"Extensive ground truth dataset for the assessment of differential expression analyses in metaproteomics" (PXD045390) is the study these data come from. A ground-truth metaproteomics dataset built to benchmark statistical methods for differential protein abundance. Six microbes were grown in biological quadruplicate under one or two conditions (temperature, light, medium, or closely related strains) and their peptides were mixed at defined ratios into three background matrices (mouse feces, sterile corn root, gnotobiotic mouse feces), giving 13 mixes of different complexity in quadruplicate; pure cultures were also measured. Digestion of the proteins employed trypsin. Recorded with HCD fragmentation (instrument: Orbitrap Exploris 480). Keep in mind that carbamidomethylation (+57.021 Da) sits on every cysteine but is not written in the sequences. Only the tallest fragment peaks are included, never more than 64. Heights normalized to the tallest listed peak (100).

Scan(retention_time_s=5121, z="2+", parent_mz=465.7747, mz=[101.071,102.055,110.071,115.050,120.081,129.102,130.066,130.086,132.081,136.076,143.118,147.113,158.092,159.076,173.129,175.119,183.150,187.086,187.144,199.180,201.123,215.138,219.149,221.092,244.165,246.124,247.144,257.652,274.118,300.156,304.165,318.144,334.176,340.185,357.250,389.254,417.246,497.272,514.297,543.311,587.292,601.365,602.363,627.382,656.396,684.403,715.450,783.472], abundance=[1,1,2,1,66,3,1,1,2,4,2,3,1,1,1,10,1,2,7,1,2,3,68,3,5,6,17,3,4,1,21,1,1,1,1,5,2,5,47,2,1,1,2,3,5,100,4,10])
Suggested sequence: FVGLPLER (0.99)
Precursor error: +1.5 ppm
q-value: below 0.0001
Peak assignments: y1 at 175.119; y4^2 at 257.652; y6 at 684.403; y7 at 783.472; b2 at 247.144; b3 at 304.165; b4 at 417.246; b5 at 514.297; b6 at 627.382; y1-NH3 at 158.092; y4-NH3 at 497.272; a2 at 219.149; a4 at 389.254; int(PLE) at 340.185; immonium E at 102.055; immonium F at 120.081